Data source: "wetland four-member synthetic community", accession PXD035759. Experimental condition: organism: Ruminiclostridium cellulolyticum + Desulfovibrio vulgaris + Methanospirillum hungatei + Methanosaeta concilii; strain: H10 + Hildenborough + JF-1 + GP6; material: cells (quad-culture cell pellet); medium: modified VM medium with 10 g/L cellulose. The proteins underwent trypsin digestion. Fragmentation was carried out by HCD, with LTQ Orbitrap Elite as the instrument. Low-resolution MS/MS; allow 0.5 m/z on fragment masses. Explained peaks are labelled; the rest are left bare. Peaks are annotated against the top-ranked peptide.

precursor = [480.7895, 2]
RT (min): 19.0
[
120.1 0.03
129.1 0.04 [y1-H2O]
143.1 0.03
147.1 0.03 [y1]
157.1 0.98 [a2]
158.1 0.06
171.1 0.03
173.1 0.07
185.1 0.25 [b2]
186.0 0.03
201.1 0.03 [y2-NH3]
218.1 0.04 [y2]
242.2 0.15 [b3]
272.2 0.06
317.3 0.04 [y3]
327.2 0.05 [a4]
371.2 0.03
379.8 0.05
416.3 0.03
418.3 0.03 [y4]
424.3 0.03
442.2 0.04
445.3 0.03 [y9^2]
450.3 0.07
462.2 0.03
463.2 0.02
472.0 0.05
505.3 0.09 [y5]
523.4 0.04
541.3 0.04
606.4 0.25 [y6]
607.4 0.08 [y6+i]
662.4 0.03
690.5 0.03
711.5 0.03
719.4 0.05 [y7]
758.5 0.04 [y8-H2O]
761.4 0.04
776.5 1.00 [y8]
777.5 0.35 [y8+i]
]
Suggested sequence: AIGLTSTVAK 99%
Elemental formula: C42H77N11O14
Calculated monoisotopic mass: 959.5651 Da
Bonds covered: 9 of 9
Observed mass: 959.564 Da